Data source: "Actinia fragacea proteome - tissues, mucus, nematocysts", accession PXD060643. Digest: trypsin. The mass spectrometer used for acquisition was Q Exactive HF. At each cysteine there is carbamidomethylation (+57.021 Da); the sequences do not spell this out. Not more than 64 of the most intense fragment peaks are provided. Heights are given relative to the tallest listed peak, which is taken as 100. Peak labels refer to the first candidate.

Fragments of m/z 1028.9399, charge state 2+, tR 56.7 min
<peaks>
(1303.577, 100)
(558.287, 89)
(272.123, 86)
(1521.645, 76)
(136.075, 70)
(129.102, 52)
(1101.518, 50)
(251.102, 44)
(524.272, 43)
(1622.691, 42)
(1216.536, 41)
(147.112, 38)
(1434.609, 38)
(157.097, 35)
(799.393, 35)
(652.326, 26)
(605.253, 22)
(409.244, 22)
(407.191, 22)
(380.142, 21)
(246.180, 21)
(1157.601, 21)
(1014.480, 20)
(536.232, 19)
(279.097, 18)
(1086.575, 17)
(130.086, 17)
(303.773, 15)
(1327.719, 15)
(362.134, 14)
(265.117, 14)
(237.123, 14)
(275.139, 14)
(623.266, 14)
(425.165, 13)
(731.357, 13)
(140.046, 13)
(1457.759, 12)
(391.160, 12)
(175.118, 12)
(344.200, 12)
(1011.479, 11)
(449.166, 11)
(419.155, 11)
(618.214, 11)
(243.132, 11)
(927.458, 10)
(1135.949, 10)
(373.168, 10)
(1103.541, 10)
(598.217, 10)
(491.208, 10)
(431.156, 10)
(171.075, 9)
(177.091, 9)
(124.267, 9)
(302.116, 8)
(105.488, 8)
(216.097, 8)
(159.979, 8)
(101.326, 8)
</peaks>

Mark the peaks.
147.112: y1; 246.180: y2; 409.244: y3; 524.272: y4; 652.326: y5; 799.393: y6; 927.458: y7; 1014.480: y8; 1101.518: y9; 1216.536: y10; 1303.577: y11; 1521.645: y13; 1622.691: y14; 157.097: b2; 272.123: b3; 536.232: b5; 130.086: y1-NH3; 129.102: a2; 216.097: int. SQ; 237.123: int. YT-CO; 251.102: int. DY-CO; 265.117: int. YT; 279.097: int. DY; 362.134: int. DYT-H2O; 380.142: int. DYT; 391.160: int. FQD; 136.075: immonium Y

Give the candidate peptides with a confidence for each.
GVDYTAM(ox)SDSSQFQDYVK - 0.99

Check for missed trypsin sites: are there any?
No missed sites.

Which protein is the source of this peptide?
Uncharacterized protein LOC116287451 (LOC116287451, A0A6P8H310, Actinia tenebrosa), residues 252 to 269.

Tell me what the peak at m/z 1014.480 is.
mz=1014.480; ion=y8; description=the last 8 residues (SQFQDYVK), charge 1+

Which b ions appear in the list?
b2, b3 and b5.